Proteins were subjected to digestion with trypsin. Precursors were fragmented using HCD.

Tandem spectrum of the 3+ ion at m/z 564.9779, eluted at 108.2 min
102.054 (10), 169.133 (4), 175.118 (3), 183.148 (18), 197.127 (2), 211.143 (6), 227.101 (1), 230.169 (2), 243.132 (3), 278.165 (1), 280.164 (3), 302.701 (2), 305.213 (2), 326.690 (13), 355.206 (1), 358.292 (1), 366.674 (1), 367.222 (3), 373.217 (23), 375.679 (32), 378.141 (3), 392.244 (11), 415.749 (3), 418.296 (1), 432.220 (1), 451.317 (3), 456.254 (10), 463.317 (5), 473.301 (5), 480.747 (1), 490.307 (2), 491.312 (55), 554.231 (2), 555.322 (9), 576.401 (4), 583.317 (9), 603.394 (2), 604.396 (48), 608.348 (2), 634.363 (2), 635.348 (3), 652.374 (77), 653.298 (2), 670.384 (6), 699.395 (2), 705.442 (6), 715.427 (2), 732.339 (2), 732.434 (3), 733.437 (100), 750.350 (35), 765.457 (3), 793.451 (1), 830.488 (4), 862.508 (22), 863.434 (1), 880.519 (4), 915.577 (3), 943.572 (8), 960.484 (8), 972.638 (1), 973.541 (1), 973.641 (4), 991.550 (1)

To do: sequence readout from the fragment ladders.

Precursor: m/z 564.9779; charge: 3+; neutral mass: 1691.912 Da.

y ladder as read from the C-terminus, with water plus a proton (19.018) as the base:
y1 175.118: +156.100 = R
y3 373.217: +198.099 = tentatively P + T, order unknown
y4 554.231: +181.014 = T(+79.97)
y5 653.298: +99.067 = V
y6 750.350: +97.052 = P
y7 863.434: +113.084 = L/I
y8 960.484: +97.050 = P
The last y ion falls 732.44 short of MH+, which corresponds to residues left unassigned

Starting from a proton (1.007), the b series reads from the N-terminus:
b1 392.244: +391.237 = S with the terminal +304.21
b2 491.312: +99.068 = V
b3 604.396: +113.084 = L/I
b4 733.437: +129.041 = E
b5 830.488: +97.051 = P
b6 943.572: +113.084 = L/I

Together the steps give (+304.21)-SVLEPLPVT(+79.97)<198.099>R, with each open stretch written as its mass. L is written for L/I.

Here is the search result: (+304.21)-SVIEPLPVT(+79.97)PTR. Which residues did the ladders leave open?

PT accounts for the 198.099 gap (calc. 198.100).
Calculated mass 1691.918 Da; observed 1691.912 Da.

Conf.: 0.98
Fragment annotation: 175.12 y1 | 373.22 y3 | 554.23 y4 | 653.30 y5 | 750.35 y6 | 375.68 y6(2+) | 863.43 y7 | 432.22 y7(2+) | 960.48 y8 | 480.75 y8(2+) | 392.24 b1 | 491.31 b2 | 604.40 b3 | 733.44 b4 | 830.49 b5 | 943.57 b6 | 355.21 y3-H2O | 456.25 y4-H3PO4 | 555.32 y5-H3PO4 | 278.17 y5-H3PO4(2+) | 652.37 y6-H3PO4 | 732.34 y6-H2O | 326.69 y6-H3PO4(2+) | 366.67 y6-H2O(2+) | 765.46 y7-H3PO4 | 862.51 y8-H3PO4 | 991.55 y9-H3PO4 | 473.30 b2-H2O | 715.43 b4-H2O | 463.32 a2 | 576.40 a3 | 705.44 a4 | 915.58 a6 | 169.13 int(PV-CO) | 183.15 int(PL-CO) | 197.13 int(PV) | 211.14 int(PL) | 227.10 int(EP) | 243.13 int(IE) | 378.14 int(PVT(+79.97)) | 102.05 Imm-E | 305.21 whole tag